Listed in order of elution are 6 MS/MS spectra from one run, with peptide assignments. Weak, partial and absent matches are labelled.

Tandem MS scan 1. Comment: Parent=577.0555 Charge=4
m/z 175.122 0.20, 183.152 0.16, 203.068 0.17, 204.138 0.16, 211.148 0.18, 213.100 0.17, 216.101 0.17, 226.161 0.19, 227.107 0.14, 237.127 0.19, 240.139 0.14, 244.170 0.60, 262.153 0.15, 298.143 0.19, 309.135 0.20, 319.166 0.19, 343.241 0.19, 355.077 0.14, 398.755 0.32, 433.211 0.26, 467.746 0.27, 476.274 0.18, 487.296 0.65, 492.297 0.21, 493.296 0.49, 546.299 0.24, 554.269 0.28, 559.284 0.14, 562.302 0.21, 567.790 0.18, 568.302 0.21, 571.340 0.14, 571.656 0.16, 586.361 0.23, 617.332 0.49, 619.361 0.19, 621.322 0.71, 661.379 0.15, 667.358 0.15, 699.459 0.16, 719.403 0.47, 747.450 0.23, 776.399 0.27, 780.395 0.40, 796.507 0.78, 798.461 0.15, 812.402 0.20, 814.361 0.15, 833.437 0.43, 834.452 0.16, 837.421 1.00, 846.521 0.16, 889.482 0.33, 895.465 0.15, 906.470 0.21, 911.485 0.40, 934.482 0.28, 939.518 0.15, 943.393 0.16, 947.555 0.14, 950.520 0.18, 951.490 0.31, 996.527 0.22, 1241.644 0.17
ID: not identified
Observed mass: 2304.193 Da

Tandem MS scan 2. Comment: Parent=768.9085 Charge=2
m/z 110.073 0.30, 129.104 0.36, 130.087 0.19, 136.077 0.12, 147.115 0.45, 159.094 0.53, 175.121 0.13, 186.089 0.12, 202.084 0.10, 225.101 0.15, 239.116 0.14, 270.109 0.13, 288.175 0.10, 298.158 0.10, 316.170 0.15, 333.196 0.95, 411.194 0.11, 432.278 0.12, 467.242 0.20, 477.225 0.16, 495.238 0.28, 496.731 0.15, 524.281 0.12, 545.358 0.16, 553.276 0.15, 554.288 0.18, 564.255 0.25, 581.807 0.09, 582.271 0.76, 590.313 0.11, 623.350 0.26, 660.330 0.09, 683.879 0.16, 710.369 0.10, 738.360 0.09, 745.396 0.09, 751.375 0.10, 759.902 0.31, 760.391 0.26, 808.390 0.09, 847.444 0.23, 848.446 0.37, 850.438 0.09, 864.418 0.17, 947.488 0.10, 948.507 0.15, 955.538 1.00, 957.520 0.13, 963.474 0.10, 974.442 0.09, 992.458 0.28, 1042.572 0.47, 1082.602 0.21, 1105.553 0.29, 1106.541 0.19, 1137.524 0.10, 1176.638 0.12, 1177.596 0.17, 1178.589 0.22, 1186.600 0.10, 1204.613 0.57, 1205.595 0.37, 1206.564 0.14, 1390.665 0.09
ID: GAGATHSPPTDLVWK - 99%
Elemental formula: C69H105N19O21
Calculated mass: 1535.7732 Da
Mass error: +19.0 ppm
Bond coverage: 7 of 14
Observed mass: 1535.802 Da
Order not fixed by the main ion series: G1-G3, A4-H6, P8-D11
Ion assignments: 955.54 is y_8, 333.20 is y_2, 582.27 is b_7, 1204.61 is b_13, 159.09 is W immonium, 1042.57 is y_9, 147.12 is y_1, 129.10 is y_1-H2O, 759.90 is precursor-H2O++, 110.07 is H immonium, 1105.55 is b_12, 495.24 is b_6, 992.46 is b_11, 623.35 is int. PPTDLV, 760.39 is precursor-NH3++, 564.26 is b_7-H2O, 467.24 is a_6, 130.09 is y_1-NH3, 545.36 is y_4, 477.23 is b_6-H2O, 553.28 is b_12++, 496.73 is b_11++, 225.10 is int. HS, 316.17 is y_2-NH3, 239.12 is b_4-H2O, 186.09 is b_3, 524.28 is int. PPTDL, 411.19 is int. PPTD, 1186.60 is b_13-H2O, 581.81 is y_10-NH3++, 974.44 is b_11-H2O

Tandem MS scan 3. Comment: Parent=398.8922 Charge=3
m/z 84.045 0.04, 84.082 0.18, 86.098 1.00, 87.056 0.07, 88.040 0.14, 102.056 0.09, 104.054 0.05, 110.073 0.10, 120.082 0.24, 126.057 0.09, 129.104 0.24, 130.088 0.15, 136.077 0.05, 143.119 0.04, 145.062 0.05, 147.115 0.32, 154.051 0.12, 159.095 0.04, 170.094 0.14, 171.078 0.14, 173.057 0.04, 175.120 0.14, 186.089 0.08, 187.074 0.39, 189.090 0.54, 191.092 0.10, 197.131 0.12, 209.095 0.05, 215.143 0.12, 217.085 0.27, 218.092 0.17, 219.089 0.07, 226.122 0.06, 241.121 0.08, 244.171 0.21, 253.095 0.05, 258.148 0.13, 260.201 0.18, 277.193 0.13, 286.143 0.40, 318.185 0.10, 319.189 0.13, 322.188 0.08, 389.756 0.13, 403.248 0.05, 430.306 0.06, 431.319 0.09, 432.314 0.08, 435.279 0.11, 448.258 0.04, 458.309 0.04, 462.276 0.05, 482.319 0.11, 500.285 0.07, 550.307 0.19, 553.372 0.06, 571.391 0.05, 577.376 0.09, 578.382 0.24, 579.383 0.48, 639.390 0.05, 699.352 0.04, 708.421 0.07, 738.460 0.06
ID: DGVANVEHILK - 80%
Observed mass: 1193.655 Da
Ion assignments: 86.10 is L/I immonium, 147.12 is y_1, 129.10 is y_1-H2O, 260.20 is y_2, 84.08 is K-NH3 immonium, 130.09 is y_1-NH3, 88.04 is a_1, 110.07 is H immonium, 102.06 is E immonium, 87.06 is N immonium, 738.46 is y_6, 145.06 is a_2, 462.28 is y_8++, 639.39 is y_5, 173.06 is b_2, 84.05 is E-H2O immonium

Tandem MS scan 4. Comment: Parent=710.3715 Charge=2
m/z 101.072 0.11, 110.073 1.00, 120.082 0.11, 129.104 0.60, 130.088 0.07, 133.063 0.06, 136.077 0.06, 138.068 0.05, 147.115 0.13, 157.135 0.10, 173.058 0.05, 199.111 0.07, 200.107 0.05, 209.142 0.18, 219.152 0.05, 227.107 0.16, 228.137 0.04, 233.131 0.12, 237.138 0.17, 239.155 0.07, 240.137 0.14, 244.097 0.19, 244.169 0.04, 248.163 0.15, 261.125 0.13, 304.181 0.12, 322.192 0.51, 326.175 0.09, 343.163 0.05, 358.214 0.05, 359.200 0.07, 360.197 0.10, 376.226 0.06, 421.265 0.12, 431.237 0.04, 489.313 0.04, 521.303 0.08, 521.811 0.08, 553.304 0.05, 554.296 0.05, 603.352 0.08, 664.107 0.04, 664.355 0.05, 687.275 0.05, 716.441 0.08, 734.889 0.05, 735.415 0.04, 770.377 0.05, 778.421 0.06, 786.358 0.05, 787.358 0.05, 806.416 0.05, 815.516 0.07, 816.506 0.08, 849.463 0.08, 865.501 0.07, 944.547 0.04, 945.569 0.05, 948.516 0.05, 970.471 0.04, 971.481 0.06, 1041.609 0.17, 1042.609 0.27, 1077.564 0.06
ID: DQVEVASGLTLC[+57.0215]K - 90%
Elemental formula: C59H102N16O22S
Calculated mass: 1418.7075 Da
Mass error: +14.7 ppm
Bond coverage: 7 of 12
Observed mass: 1418.728 Da
Order not fixed by the main ion series: D1-Q2, S7-G8, L9-C12
Ion assignments: 129.10 is y_1-H2O, 244.10 is b_2, 147.12 is y_1, 101.07 is Q immonium, 849.46 is y_8, 130.09 is y_1-NH3, 778.42 is y_7, 1077.56 is y_10, 948.52 is y_9, 786.36 is b_8, 787.36 is b_8 13C, 343.16 is b_3

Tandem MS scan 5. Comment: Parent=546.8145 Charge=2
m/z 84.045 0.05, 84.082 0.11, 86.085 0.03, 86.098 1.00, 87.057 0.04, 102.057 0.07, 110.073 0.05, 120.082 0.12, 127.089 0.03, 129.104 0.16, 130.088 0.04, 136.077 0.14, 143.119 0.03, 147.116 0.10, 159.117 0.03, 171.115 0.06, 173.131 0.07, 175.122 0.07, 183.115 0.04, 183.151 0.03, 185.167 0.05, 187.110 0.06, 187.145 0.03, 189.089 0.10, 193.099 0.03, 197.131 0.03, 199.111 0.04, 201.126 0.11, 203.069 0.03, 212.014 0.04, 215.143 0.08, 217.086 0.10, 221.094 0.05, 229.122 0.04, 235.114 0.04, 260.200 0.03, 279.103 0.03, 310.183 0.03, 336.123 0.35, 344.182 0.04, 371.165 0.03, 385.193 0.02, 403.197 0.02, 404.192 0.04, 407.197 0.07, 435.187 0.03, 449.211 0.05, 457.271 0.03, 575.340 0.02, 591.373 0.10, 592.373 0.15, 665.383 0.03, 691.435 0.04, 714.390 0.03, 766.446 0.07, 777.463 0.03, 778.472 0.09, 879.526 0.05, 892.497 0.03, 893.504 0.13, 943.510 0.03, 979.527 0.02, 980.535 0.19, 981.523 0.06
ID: ISDSVGVFLR - 55%
Observed mass: 1091.614 Da
Ion assignments: 86.10 is L/I immonium, 120.08 is F immonium, 201.13 is b_2, 591.37 is y_5, 173.13 is a_2, 175.12 is y_1, 183.12 is b_2-H2O, 892.50 is y_8, 777.46 is y_7, 979.53 is y_9

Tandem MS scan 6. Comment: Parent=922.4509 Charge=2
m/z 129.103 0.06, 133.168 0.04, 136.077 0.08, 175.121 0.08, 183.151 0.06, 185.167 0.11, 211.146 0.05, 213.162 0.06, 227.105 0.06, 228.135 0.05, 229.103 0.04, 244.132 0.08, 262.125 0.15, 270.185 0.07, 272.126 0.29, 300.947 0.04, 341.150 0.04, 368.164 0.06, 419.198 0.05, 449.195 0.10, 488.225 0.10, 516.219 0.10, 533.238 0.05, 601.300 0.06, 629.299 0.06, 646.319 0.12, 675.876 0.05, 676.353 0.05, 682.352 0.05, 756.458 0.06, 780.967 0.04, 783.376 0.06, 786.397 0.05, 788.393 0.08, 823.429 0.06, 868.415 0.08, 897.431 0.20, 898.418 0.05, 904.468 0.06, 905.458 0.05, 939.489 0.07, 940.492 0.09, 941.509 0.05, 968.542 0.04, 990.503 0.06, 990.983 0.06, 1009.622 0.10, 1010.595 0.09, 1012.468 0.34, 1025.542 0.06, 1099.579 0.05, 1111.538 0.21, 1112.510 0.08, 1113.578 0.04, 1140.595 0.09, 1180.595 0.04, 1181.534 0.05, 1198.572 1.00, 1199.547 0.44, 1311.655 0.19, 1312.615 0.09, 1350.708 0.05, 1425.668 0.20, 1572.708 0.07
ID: DGVFNISVDNTC[+57.0215]SLFR - 99%
Elemental formula: C79H122N22O27S
Calculated mass: 1842.8570 Da
Mass error: +16.4 ppm
Bond coverage: 10 of 15
Observed mass: 1842.887 Da
Order not fixed by the main ion series: D1-V3, C12-F15
Ion assignments: 1198.57 is y_10, 1012.47 is y_8, 272.13 is b_3, 1111.54 is y_9, 1425.67 is y_12, 897.43 is y_7, 1311.66 is y_11, 646.32 is b_6, 516.22 is b_5-NH3, 175.12 is y_1, 244.13 is a_3, 629.30 is b_6-NH3, 783.38 is y_6, 533.24 is b_5, 228.14 is int. NI, 419.20 is b_4, 1181.53 is y_10-NH3, 682.35 is y_5

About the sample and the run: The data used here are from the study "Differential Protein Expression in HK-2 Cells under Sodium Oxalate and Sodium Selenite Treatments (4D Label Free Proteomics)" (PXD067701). Organism: Homo sapiens. The sample: strain: HK-2; material: cells; treatment: sodium oxalate. Enzymatic digestion was performed using trypsin. The mass spectrometer used was Q Exactive, with HCD as the fragmentation method.